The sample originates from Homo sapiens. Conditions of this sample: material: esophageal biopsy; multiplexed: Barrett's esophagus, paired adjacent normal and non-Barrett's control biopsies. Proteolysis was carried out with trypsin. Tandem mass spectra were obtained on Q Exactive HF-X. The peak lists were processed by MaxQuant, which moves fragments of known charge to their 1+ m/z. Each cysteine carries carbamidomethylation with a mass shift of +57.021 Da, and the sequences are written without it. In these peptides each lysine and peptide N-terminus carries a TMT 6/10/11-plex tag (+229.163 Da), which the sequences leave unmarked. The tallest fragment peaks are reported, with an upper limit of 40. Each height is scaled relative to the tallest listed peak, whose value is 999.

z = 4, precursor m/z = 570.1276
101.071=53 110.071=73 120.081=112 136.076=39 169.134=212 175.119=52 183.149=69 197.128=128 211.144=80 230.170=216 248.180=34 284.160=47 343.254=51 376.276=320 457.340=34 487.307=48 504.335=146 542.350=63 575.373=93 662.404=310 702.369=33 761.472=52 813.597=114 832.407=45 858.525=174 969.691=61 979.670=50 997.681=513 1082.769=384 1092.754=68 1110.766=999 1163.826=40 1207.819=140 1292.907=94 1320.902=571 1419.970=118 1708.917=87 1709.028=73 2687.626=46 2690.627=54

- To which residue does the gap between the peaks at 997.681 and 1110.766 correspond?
  Observed difference: 113.085. Matching residue: leucine or isoleucine (L/I). Residue mass: 113.084.

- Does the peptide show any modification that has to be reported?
  No.

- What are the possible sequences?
  LKLPSIPLVPVSAQK
Probability correct: 99%

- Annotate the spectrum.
  * 376.276 = y1
* 504.335 = y2
* 575.373 = y3
* 662.404 = y4
* 761.472 = y5
* 858.525 = y6
* 343.254 = b1
* 813.597 = b3
* 997.681 = b5
* 1110.766 = b6
* 1207.819 = b7
* 1320.902 = b8
* 1419.970 = b9
* 487.307 = y2-NH3
* 979.670 = b5-H2O
* 1092.754 = b6-H2O
* 969.691 = a5
* 1082.769 = a6
* 1292.907 = a8
* 169.134 = internal-VP-CO
* 183.149 = internal-LP-CO
* 197.128 = internal-VP
* 211.144 = internal-LP
* 284.160 = internal-PVS
* 101.071 = Q immonium
* 230.170 = cleaved tag

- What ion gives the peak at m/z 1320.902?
  The signal at m/z 1320.902 is annotated b8: the first 8 residues (LKLPSIPL), charge 1+.